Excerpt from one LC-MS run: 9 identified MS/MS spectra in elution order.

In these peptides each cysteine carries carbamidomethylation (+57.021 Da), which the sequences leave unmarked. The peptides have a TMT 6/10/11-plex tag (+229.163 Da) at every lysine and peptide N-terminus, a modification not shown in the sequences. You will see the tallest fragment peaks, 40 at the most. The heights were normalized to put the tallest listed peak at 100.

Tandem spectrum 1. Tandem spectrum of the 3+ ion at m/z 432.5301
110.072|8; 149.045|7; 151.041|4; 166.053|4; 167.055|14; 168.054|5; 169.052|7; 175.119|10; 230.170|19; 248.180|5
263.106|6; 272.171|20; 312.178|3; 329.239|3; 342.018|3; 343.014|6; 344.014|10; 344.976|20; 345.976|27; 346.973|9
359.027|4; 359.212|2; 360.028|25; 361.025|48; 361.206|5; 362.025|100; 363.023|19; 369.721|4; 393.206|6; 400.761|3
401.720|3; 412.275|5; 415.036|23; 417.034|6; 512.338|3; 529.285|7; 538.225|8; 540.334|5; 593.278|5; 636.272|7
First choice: DM[+15.9949]AGM[+15.9949]CPPR
Confidence: 90%
Fragment assignments:
ion	m/z
y1	175.119
intact tag	230.170
y2	272.171

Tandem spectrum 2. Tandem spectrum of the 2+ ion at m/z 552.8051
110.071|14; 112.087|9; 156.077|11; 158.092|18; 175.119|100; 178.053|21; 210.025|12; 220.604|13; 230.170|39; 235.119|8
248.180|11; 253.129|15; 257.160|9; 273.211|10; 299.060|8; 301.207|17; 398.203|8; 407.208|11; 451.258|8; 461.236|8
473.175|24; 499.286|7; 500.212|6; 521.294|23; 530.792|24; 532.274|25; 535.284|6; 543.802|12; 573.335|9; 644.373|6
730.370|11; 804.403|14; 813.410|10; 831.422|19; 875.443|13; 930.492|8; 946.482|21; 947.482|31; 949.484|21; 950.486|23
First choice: ACAPTTVR
Confidence: 99%
Fragment assignments:
ion	m/z
imm R-NH3	112.087
y1-NH3	158.092
y1	175.119
intact tag	230.170
y2-NH3	257.160
a1	273.211
b1	301.207
b2	461.236
b3	532.274
prec-H2O++	543.802
y5	573.335
y6	644.373
b5	730.370
y7	804.403
b6-H2O	813.410
b6	831.422
b7	930.492

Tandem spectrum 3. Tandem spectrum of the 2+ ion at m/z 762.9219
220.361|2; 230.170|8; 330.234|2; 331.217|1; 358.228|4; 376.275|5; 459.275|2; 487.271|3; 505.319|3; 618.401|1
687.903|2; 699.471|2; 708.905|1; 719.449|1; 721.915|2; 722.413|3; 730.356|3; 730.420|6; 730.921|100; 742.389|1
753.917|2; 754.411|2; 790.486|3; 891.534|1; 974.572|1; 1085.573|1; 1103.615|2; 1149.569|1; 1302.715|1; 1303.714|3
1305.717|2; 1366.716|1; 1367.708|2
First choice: QEM[+15.9949]TATIEK
Confidence: 99%
Fragment assignments:
ion	m/z
intact tag	230.170
a1	330.234
b1	358.228
y1	376.275
a2	459.275
b2	487.271
y2	505.319
y3	618.401
y4	719.449
prec-CH4SO++	730.921
b5-CH4SO	742.389
prec-H2O++	753.917
prec-NH3++	754.411
y5	790.486
y6	891.534
y7-CH4SO	974.572
b8-CH4SO	1085.573
y8-CH4SO	1103.615
b8	1149.569

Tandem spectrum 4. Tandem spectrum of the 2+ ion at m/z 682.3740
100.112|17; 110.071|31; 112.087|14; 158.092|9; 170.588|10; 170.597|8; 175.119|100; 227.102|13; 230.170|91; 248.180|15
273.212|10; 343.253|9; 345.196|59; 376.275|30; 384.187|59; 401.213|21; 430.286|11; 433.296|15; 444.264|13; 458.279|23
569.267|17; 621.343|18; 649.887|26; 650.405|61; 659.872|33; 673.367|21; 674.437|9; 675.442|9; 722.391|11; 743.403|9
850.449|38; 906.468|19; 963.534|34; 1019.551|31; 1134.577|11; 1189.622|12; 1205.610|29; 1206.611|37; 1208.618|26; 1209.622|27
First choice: DIYTQLPER
Confidence: 99%
Fragment assignments:
ion	m/z
imm R-NH3	112.087
y1-NH3	158.092
y1	175.119
int PE	227.102
intact tag	230.170
b1	345.196
y3-NH3	384.187
y3	401.213
a2	430.286
b2	458.279
b3	621.343
prec-H2O++	673.367
b4	722.391
y6	743.403
b5	850.449
y7	906.468
b6	963.534
y8	1019.551
b8	1189.622

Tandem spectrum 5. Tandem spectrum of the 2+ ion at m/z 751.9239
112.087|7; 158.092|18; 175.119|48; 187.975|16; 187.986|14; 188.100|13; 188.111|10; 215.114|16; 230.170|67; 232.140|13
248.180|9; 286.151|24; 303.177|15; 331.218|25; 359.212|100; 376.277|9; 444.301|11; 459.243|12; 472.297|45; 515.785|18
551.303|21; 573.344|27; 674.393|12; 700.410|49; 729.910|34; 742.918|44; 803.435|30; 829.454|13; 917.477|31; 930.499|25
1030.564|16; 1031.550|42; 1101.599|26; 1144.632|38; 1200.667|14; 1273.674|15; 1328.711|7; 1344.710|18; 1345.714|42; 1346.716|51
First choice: ELTTEGGLAVAGR
Confidence: 99%
Fragment assignments:
ion	m/z
imm R-NH3	112.087
y1-NH3	158.092
y1	175.119
y2-NH3	215.114
intact tag	230.170
y2	232.140
y3-NH3	286.151
y3	303.177
a1	331.218
b1	359.212
a2	444.301
b2	472.297
b3	573.344
b4	674.393
y8	700.410
prec-H2O++	742.918
b5	803.435
y9	829.454
b7	917.477
y10	930.499
b8	1030.564
y11	1031.550
b9	1101.599
y12	1144.632
b10	1200.667

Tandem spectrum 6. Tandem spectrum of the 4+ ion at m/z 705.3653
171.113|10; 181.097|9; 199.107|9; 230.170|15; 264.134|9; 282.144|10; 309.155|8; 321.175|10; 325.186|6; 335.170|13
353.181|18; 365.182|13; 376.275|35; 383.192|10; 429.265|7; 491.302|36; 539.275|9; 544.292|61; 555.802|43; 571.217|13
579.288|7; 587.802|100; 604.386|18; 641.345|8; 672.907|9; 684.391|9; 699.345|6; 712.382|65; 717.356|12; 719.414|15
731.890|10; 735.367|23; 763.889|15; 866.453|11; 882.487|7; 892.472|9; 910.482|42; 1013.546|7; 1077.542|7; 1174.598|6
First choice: QADPAPTPPSTPPSAPPNM[+15.9949]DLDK
Confidence: 99%
Fragment assignments:
ion	m/z
int PT-CO	171.113
int PT-H2O	181.097
int PT	199.107
intact tag	230.170
int PPS-H2O	264.134
int PPS	282.144
int PPN	309.155
int PPSA	353.181
y1	376.275
int TPPS	383.192
b2	429.265
y2	491.302
y7++	539.275
b3	544.292
y8-CH4SO++	555.802
int PPNM[+15.9949]D	571.217
y8-NH3++	579.288
y8++	587.802
y3	604.386
b4	641.345
a5	684.391
b5	712.382
y4	719.414
y12-CH4SO++	731.890
y12++	763.889
y5	866.453
a7	882.487
b7-H2O	892.472
b7	910.482
y7-CH4SO	1013.546
y7	1077.542
y8	1174.598

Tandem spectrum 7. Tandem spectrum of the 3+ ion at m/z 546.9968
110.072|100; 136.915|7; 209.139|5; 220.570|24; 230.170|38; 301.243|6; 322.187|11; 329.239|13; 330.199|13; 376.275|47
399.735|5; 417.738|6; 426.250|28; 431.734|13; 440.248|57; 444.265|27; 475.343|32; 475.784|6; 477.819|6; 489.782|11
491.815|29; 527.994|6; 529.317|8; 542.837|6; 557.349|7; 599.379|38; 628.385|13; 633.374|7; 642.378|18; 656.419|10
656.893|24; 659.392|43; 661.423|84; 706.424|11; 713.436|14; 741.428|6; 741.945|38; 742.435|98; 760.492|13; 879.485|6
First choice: ELGVNHVWVK
Confidence: 99%
Fragment assignments:
ion	m/z
imm H	110.072
intact tag	230.170
y1	376.275
b6-NH3++	431.734
b6++	440.248
y2	475.343
b7++	489.782
b3	529.317
b4	628.385
y3	661.423
b5	742.435
y4	760.492
b6	879.485
Probably co-isolated: VDIVGIRPGEK (3+), giving b2 444.265, b3 557.349, b4 656.419, y4 659.392, b5 713.436

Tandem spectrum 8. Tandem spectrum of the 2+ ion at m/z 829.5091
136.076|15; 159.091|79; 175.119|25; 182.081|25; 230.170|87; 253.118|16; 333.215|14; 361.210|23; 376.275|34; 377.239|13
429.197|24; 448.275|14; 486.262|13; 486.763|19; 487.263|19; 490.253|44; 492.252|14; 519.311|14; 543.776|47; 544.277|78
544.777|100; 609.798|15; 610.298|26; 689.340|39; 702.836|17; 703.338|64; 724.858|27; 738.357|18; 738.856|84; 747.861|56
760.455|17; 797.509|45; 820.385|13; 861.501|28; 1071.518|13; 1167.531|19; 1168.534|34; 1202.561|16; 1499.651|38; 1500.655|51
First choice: FAAAGLTPPNLK
Confidence: 90%
Fragment assignments:
ion	m/z
intact tag	230.170
y1	376.275
b1	377.239
b2	448.275
b3	519.311
b6	760.455
y5	797.509
b7	861.501

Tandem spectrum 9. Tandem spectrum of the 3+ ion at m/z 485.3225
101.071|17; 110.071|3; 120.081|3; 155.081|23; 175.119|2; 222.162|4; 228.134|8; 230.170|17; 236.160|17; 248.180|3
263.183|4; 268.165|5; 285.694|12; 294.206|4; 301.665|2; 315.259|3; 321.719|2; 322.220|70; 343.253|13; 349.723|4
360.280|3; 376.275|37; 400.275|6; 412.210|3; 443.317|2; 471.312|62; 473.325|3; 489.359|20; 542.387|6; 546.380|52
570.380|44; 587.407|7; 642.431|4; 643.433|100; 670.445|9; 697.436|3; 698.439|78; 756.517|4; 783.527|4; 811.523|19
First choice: IQVQLPGLK
Confidence: 99%
Fragment assignments:
ion	m/z
imm Q	101.071
int PG	155.081
int QV	228.134
intact tag	230.170
int LPG	268.165
a1	315.259
y4++	322.220
b1	343.253
y1	376.275
a2	443.317
b2	471.312
y2	489.359
a3	542.387
y3	546.380
b3	570.380
y4	643.433
a4	670.445
b4	698.439
y5	756.517
a5	783.527
b5	811.523

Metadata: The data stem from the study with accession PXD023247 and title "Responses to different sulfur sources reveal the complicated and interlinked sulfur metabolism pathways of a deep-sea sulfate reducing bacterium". The sample was taken from Oceanidesulfovibrio marinus. Sample details: run type: fraction series; strain: CS1; material: cells. The protein sample was treated with trypsin for digestion. How were the spectra acquired? On Q Exactive Plus, using HCD.